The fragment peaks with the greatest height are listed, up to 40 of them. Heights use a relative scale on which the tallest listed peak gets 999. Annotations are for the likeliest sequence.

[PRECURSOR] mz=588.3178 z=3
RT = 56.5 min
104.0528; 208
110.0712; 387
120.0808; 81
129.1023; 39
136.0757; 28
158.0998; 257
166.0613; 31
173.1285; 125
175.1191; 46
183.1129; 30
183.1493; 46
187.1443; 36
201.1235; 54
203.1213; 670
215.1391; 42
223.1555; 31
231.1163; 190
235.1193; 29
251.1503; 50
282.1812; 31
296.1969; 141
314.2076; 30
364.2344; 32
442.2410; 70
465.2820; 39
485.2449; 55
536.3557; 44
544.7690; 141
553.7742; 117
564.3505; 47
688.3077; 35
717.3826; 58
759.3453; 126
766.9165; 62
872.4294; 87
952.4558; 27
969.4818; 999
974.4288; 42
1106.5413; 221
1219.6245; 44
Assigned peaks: 175.1191 is y1, 442.2410 is y4, 688.3077 is y6, 759.3453 is y7, 872.4294 is y8, 969.4818 is y9, 485.2449 is y9^2+, 1106.5413 is y10, 553.7742 is y10^2+, 1219.6245 is y11, 717.3826 is y13^2+, 766.9165 is y14^2+, 231.1163 is b2, 952.4558 is y9-NH3, 544.7690 is y10-H2O^2+, 203.1213 is a2, 173.1285 is internal-VT-CO, 183.1129 is internal-VT-H2O, 187.1443 is internal-TL-CO, 201.1235 is internal-VT, 215.1391 is internal-TL, 223.1555 is internal-IH-CO, 235.1193 is internal-HP, 251.1503 is internal-IH, 282.1812 is internal-PIA, 296.1969 is internal-VTL-H2O, 314.2076 is internal-VTL, 364.2344 is internal-LIH, 465.2820 is internal-TLIH, 104.0528 is immonium M, 110.0712 is immonium H
Match: MVVTLIHPIAMDD(-h2o)GLR
Chance of being right: 80%
Other contenders: MVVTLIHPIAMD(-h2o)DGLR (5%)
The doubt is over which residue is modified.
Precursor neutral mass: 1761.932 Da

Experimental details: The peptides come from proteins digested with trypsin. Ion dissociation was performed by HCD.